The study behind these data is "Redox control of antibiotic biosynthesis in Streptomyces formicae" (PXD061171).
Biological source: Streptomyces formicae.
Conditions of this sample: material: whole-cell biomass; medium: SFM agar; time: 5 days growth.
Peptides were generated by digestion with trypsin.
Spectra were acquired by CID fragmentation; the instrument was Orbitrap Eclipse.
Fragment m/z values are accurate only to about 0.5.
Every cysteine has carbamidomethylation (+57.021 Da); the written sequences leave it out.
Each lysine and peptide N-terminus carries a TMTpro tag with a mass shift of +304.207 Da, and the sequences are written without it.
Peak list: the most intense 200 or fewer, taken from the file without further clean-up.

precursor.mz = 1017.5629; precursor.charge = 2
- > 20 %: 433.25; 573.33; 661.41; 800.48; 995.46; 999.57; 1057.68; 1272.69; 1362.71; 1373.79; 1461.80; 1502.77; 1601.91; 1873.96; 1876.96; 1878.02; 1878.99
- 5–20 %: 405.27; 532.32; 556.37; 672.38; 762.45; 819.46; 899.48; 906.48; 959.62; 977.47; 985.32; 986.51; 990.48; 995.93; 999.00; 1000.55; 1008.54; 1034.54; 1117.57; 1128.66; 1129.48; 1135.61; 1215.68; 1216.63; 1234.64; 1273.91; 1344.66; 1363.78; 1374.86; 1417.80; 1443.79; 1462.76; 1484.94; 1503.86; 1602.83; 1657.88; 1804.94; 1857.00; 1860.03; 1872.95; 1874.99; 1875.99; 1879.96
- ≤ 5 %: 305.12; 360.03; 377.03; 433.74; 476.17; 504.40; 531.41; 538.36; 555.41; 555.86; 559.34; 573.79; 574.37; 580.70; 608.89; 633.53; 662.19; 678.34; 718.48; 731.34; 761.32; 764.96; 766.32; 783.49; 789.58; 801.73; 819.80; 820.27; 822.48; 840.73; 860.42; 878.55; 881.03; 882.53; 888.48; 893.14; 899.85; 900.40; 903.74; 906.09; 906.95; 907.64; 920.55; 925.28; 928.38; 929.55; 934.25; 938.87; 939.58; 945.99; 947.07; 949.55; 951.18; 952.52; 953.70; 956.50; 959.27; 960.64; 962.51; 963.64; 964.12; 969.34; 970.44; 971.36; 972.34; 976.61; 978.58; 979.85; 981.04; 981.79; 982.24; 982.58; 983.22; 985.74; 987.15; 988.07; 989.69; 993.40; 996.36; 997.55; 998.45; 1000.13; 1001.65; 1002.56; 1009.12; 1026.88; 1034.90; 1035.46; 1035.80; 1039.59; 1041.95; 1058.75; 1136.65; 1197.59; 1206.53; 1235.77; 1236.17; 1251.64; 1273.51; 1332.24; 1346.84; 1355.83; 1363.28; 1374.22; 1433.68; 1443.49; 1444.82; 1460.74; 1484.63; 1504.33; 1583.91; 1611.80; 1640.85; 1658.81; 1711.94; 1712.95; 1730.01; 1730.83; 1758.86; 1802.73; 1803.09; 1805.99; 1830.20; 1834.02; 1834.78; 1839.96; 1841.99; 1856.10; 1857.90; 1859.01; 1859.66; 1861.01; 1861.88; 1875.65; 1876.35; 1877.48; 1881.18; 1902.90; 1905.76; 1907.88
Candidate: QVETGSAGTVQVPVTTR
Posterior probability: 99%
Chemical formula: C80[13C]7H149N23[15N]2O30; Calculated mass: 2033.1078 Da; Cleavages seen: 14 of 16; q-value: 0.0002; Residues whose order the peaks leave open: P13-V14
Peaks accounted for:
* 405.27 = a1
* 433.25 = b1
* 504.40 = a2
* 532.32 = b2
* 555.41 = y5-H2O
* 573.33 = y5
* 661.41 = b3
* 672.38 = y6
* 762.45 = b4
* 783.49 = y7-NH3
* 800.48 = y7
* 819.46 = b5
* 878.55 = a6
* 882.53 = y8-NH3
* 888.48 = b6-H2O
* 899.48 = y8
* 906.48 = b6
* 949.55 = a7
* 959.62 = b7-H2O
* 977.47 = b7
* 978.58 = b7+i
* 1000.55 = y9
* 1001.65 = y9+i
* 1008.54 = precursor-H2O^2
* 1034.54 = b8
* 1057.68 = y10
* 1058.75 = y10+i
* 1117.57 = b9-H2O
* 1128.66 = y11
* 1129.48 = y11+i
* 1135.61 = b9
* 1136.65 = b9+i
* 1215.68 = y12
* 1216.63 = b10-H2O
* 1234.64 = b10
* 1235.77 = b10+i
* 1272.69 = y13
* 1273.51 = y13+i
* 1344.66 = b11-H2O
* 1362.71 = b11
* 1373.79 = y14
* 1443.79 = b12-H2O
* 1461.80 = b12
* 1462.76 = b12+i
* 1502.77 = y15
* 1503.86 = y15+i
* 1583.91 = y16-H2O
* 1601.91 = y16
* 1602.83 = y16+i
* 1657.88 = b14
* 1658.81 = b14+i
* 1841.99 = b16-H2O
* 1860.03 = b16
* 1861.01 = b16+i